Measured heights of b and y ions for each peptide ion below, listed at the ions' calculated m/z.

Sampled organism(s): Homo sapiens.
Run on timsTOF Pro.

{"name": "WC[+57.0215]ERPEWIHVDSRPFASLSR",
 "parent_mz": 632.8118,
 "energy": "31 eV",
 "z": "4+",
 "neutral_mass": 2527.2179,
 "mz_values": [262.151, 347.117, 375.235, 429.682, 462.267, 467.267, 510.783, 522.721, 533.304, 568.296, 579.263, 617.831, 632.261, 647.793, 680.373, 686.360, 697.327, 729.314, 742.902, 754.841, 777.425, 835.942, 858.356, 900.463, 948.989, 998.468, 1044.436, 1077.502, 1157.520],
 "intensity_values": [123, 174, 146, 155, 60, 18, 999, 123, 98, 438, 102, 408, 21, 234, 93, 723, 81, 102, 90, 144, 98, 113, 125, 123, 134, 111, 111, 84, 72],
 "annotation": ["y2", "b2", "y3", "b6²⁺", "y4", "y8²⁺", "y9²⁺", "b7²⁺", "y5", "y10²⁺", "b8²⁺", "y11²⁺", "b4", "b9²⁺", "y6", "y12²⁺", "b10²⁺", "b5", "y13²⁺", "b11²⁺", "y7", "y14²⁺", "b6", "y15²⁺", "y16²⁺", "b15²⁺", "b7", "b17²⁺", "b8"]}

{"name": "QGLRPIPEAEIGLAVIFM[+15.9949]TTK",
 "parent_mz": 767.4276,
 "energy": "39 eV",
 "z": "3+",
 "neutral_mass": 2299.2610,
 "mz_values": [349.208, 455.272, 481.775, 496.244, 546.296, 602.838, 605.349, 631.349, 643.312, 665.409, 687.891, 756.396, 772.943, 855.464, 926.502, 962.542, 1039.586, 1091.584, 1096.607, 1204.668],
 "intensity_values": [372, 323, 598, 108, 862, 735, 343, 666, 588, 803, 588, 999, 529, 411, 353, 127, 362, 568, 98, 382],
 "annotation": ["y3", "b4", "b9²⁺", "y4", "b10²⁺", "b11²⁺", "y11²⁺", "b12²⁺", "y5", "b6", "b13²⁺", "y6", "b15²⁺", "y7", "y8", "b9", "y9", "b10", "y10", "b11"]}

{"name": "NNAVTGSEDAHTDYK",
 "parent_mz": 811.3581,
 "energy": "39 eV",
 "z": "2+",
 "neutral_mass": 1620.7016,
 "mz_values": [229.093, 300.130, 310.176, 399.199, 500.246, 526.251, 663.310, 849.374, 978.416, 1065.448, 1096.465, 1122.470, 1223.517, 1322.586],
 "intensity_values": [171, 999, 474, 537, 308, 183, 120, 388, 405, 80, 257, 154, 297, 371],
 "annotation": ["b2", "b3", "y2", "b4", "b5", "y4", "y5", "y7", "y8", "y9", "b11", "y10", "y11", "y12"]}

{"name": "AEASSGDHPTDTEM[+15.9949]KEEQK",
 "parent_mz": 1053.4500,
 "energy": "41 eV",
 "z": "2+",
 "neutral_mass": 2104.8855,
 "mz_values": [533.257, 618.237, 755.295, 808.387, 1038.477, 1488.663],
 "intensity_values": [120, 987, 999, 120, 132, 265],
 "annotation": ["y4", "b7", "b8", "y6", "y8", "y12"]}

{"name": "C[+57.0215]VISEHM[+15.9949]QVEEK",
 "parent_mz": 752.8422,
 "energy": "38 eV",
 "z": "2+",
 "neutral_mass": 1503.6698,
 "mz_values": [260.106, 373.190, 405.198, 504.266, 632.325, 916.419, 1132.494, 1245.578],
 "intensity_values": [500, 337, 282, 282, 467, 999, 271, 119],
 "annotation": ["b2", "b3", "y3", "y4", "y5", "y7", "y9", "y10"]}

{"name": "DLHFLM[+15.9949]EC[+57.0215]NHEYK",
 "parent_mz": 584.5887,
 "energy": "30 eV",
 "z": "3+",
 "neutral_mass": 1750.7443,
 "mz_values": [310.176, 366.177, 513.246, 531.723, 576.278, 620.260, 626.330, 690.321, 693.794, 721.795, 762.324, 773.365, 850.351, 1062.438],
 "intensity_values": [438, 638, 352, 400, 371, 466, 999, 219, 542, 609, 733, 790, 457, 95],
 "annotation": ["y2", "b3", "b4", "b8²⁺", "y4", "y9²⁺", "b5", "y5", "y10²⁺", "b11²⁺", "y11²⁺", "b6", "y6", "b8"]}

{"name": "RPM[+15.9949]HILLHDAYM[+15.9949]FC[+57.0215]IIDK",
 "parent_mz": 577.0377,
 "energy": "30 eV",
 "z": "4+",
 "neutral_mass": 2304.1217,
 "mz_values": [254.161, 262.140, 324.673, 326.173, 375.224, 401.197, 439.257, 488.308, 507.787, 538.255, 565.300, 600.819, 648.339, 651.340, 682.351, 714.818, 755.868, 764.424, 795.407, 829.403, 877.508, 884.444, 942.442, 1014.567],
 "intensity_values": [522, 280, 848, 666, 643, 394, 666, 356, 439, 318, 772, 674, 719, 340, 560, 515, 379, 999, 98, 76, 356, 431, 310, 741],
 "annotation": ["b2", "y2", "y5²⁺", "b5²⁺", "y3", "b3", "b7²⁺", "y4", "b8²⁺", "b4", "b9²⁺", "b10²⁺", "y5", "b5", "b11²⁺", "y11²⁺", "b12²⁺", "b6", "y6", "b13²⁺", "b7", "y14²⁺", "y7", "b8"]}

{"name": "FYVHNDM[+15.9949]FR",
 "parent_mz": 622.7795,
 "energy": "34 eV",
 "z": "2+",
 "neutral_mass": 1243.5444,
 "mz_values": [311.139, 322.187, 410.207, 469.223, 547.266, 584.250, 661.309, 698.293, 776.336, 835.352, 934.420],
 "intensity_values": [529, 215, 343, 407, 348, 353, 171, 519, 49, 999, 416],
 "annotation": ["b2", "y2", "b3", "y3", "b4", "y4", "b5", "y5", "b6", "y6", "y7"]}